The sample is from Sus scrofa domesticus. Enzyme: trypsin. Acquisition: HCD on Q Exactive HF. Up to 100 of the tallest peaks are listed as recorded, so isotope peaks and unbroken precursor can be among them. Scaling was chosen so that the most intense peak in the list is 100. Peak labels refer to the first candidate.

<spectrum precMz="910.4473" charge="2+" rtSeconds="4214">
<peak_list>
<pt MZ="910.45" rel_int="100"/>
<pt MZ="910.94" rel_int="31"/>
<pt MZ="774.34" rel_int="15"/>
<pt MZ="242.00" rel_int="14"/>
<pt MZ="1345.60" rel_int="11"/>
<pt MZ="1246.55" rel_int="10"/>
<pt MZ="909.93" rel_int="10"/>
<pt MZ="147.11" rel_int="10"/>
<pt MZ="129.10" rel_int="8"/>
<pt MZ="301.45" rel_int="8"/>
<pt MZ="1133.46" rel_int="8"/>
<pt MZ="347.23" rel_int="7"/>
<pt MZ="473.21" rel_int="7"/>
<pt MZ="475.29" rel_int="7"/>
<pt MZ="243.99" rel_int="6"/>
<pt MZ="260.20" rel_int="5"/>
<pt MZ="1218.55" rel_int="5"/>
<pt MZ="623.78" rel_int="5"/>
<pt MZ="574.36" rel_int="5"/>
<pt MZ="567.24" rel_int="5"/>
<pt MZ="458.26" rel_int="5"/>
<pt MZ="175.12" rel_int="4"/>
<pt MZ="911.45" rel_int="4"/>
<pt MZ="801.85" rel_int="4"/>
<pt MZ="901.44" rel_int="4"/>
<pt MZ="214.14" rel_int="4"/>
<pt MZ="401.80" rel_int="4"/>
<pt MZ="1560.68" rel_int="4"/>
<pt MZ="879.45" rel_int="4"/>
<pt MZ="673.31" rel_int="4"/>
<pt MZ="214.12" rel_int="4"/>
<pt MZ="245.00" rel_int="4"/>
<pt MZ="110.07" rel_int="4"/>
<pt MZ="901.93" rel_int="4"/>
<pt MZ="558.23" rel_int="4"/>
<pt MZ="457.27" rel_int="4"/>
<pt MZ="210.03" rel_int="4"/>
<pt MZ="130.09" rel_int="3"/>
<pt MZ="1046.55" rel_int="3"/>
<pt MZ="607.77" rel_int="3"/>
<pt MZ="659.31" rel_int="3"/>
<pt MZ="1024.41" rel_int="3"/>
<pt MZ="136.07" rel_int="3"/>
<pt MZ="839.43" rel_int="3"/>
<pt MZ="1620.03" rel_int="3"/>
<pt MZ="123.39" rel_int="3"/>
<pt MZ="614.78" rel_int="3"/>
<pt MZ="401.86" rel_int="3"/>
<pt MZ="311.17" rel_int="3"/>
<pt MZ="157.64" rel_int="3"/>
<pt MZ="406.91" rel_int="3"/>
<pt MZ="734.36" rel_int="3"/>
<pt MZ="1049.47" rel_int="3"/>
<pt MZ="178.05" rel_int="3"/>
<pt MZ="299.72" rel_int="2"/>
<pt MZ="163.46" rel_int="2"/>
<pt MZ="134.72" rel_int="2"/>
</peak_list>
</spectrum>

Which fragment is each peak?
129.10,y1-H2O
130.09,y1-NH3
147.11,y1
260.20,y2
347.23,y3
457.27,y4-H2O
458.26,y4-NH3
473.21,b5
475.29,y4
558.23,b11-H2O^2+
567.24,b11^2+
574.36,y5
614.78,b12-H2O^2+
623.78,b12^2+
659.31,b7
673.31,b13^2+
774.34,b8
901.44,precursor-H2O^2+
901.93,precursor-NH3^2+
910.45,precursor^2+
910.94,precursor^2+ M+1
911.45,precursor^2+ M+2
1046.55,y9
1133.46,b11
1218.55,a12
1246.55,b12
1345.60,b13
1560.68,b15

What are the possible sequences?
1) GSRGDSVDQC[+57.0215]ALVQSIK: secure, 99%

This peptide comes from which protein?
Collagen alpha-3(VI) chain (COL6A3, A0A8D0XST9), residues 2367 to 2383; the same sequence is also encoded elsewhere (other genes: 48).

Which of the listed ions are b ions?
b5, b7, b8, b11, b12, b13 and b15.